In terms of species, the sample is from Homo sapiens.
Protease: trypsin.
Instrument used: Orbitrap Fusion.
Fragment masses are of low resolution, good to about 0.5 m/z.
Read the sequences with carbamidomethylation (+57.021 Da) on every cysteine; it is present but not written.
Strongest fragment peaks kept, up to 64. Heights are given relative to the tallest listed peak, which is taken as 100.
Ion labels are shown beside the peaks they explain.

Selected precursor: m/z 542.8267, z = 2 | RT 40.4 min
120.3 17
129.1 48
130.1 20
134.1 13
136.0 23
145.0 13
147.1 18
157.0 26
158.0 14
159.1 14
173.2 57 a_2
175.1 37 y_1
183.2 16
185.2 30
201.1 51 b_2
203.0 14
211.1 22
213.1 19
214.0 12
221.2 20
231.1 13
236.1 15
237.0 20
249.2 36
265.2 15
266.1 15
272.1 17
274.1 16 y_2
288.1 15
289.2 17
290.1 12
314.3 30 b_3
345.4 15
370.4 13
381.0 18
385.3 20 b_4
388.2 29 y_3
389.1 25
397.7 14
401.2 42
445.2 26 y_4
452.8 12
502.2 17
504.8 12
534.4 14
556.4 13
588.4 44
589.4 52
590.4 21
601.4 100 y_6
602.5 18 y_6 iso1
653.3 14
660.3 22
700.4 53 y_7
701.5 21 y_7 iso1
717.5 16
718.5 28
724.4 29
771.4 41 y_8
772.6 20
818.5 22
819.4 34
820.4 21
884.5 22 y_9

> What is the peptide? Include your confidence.
SILAVGVGNVR
ID confidence: 99%

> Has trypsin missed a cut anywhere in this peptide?
The peptide contains none.

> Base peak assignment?
The identity of the m/z 601.4 peak is y_6: the last 6 residues (GVGNVR), charge 1+.